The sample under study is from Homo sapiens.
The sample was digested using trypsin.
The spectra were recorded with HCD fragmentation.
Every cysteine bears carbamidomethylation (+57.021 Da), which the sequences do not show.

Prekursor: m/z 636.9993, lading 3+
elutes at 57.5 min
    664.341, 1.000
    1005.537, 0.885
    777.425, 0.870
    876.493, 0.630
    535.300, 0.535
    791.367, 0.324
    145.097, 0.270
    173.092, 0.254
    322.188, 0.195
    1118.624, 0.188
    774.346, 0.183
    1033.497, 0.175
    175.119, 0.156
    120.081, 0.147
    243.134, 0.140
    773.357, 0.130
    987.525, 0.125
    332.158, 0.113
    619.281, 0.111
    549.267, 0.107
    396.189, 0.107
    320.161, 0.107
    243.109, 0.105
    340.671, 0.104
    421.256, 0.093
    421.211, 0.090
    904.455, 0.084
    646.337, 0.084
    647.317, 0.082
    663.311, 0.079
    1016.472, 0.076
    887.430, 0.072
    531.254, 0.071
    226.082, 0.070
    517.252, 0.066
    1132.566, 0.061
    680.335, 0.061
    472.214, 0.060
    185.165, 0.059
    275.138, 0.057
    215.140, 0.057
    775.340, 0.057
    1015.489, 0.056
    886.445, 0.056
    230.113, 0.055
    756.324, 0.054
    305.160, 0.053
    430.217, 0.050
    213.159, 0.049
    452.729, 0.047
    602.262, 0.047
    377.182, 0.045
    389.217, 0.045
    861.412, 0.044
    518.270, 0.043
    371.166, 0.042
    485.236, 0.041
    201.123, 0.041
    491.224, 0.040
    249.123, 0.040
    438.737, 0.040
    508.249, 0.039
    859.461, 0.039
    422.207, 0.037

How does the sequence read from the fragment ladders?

The precursor m/z of 636.9993 at charge 3+ translates to a neutral mass of 1907.976 Da.

y series, C-terminal residue first, counted from water plus a proton (19.018):
y1 175.119: +156.101 = R
y2 322.188: +147.069 = F
y3 421.256: +99.068 = V
y4 535.300: +114.044 = N
y5 664.341: +129.041 = E
y6 777.425: +113.084 = L/I
y7 876.493: +99.068 = V
y8 1005.537: +129.044 = E
y9 1118.624: +113.087 = L/I
Step from the final y ion to the whole peptide (MH+): 790.36 = a stretch of undetermined residues

b ions: N-terminus first, starting mass one proton (1.007):
b2 173.092: +172.085 = a gap consistent with A + T
b3 320.161: +147.069 = F
b4 421.211: +101.050 = T
b5 549.267: +128.056 = Q
b6 663.311: +114.044 = N
b7 791.367: +128.056 = Q
b8 904.455: +113.088 = L/I
b9 1033.497: +129.042 = E
b10 1132.566: +99.069 = V

From these steps alone: {172.085}FTQNQLEVLENVFR. Each L may be isoleucine.

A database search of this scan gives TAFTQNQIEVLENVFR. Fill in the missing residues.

172.085: TA, 172.085 by calculation
Whole peptide: calculated 1907.974 Da, measured 1907.976.

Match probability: 99%
Peak labels:
- 664.341: y5+
- 1005.537: y8+
- 777.425: y6+
- 876.493: y7+
- 535.300: y4+
- 791.367: b7+
- 145.097: a2+
- 173.092: b2+
- 322.188: y2+
- 1118.624: y9+
- 774.346: b7-NH3+
- 1033.497: b9+
- 175.119: y1+
- 120.081: Imm-F
- 243.134: internal IE
- 773.357: b7-H2O+
- 987.525: y8-H2O+
- 549.267: b5+
- 320.161: b3+
- 243.109: internal QN
- 421.256: y3+
- 421.211: b4+
- 904.455: b8+
- 646.337: y5-H2O+
- 647.317: y5-NH3+
- 663.311: b6+
- 1016.472: b9-NH3+
- 887.430: b8-NH3+
- 531.254: b5-H2O+
- 1132.566: b10+
- 472.214: internal TQNQ
- 185.165: internal VL-CO
- 215.140: internal IE-CO
- 1015.489: b9-H2O+
- 886.445: b8-H2O+
- 230.113: internal TQ
- 305.160: y2-NH3+
- 213.159: internal VL
- 377.182: internal FTQ
- 389.217: y6++
- 518.270: y4-NH3+
- 371.166: internal QNQ
- 485.236: internal NQIE
- 491.224: internal FTQN
- 249.123: internal FT
- 859.461: y7-NH3+